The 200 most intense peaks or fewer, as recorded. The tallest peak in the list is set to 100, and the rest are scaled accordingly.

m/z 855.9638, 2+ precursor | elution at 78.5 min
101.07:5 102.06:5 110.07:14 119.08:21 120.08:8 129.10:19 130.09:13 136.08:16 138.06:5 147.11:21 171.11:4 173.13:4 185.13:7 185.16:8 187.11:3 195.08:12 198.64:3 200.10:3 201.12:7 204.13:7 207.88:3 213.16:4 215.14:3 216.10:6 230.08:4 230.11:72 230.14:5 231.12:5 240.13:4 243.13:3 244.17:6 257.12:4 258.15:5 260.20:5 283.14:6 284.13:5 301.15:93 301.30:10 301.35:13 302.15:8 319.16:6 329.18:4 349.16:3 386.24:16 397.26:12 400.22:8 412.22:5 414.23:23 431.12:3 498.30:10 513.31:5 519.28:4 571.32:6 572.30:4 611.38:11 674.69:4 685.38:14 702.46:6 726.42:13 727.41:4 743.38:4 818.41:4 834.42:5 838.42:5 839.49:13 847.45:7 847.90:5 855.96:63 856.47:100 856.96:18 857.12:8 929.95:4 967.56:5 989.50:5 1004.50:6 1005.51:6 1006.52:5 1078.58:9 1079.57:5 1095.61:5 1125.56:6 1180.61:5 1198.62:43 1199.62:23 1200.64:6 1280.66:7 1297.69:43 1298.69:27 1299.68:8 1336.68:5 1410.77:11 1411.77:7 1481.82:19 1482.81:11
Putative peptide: TQAIVCQQLDLTHLK, probability 99%
Theoretical neutral mass: 1709.9134 Da | Bonds covered: 13 of 14 | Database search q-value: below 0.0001 | Source protein: ATP-binding cassette sub-family E member 1 (Abce1, P61222) | Species: Mus musculus | Observed mass: 1709.913 Da
Fragment assignments: [(101.07, "immonium Q"), (110.07, "immonium H"), (129.10, "y1-H2O"), (130.09, "y1-NH3"), (147.11, "y1"), (185.13, "internal-AI"), (185.16, "internal-IV-CO"), (200.10, "internal-QA"), (213.16, "internal-IV"), (215.14, "internal-LT"), (230.11, "b2"), (231.12, "b2 M+1"), (257.12, "internal-QQ"), (260.20, "y2"), (283.14, "b3-H2O"), (284.13, "b3-NH3"), (301.15, "b3"), (302.15, "b3 M+1"), (386.24, "a4"), (397.26, "y3"), (414.23, "b4"), (498.30, "y4"), (513.31, "b5"), (611.38, "y5"), (726.42, "y6"), (839.49, "y7"), (847.45, "p-NH3^2"), (855.96, "p^2"), (856.47, "p^2 M+1"), (967.56, "y8"), (1078.58, "y9-NH3"), (1095.61, "y9"), (1180.61, "y10-H2O"), (1198.62, "y10"), (1199.62, "y10 M+1"), (1200.64, "y10 M+2"), (1280.66, "y11-NH3"), (1297.69, "y11"), (1298.69, "y11 M+1"), (1410.77, "y12"), (1411.77, "y12 M+1"), (1481.82, "y13"), (1482.81, "y13 M+1")]

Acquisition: This one is from Mus musculus. The digestion used trypsin. Mass spectrometer Q Exactive HF, fragmentation HCD.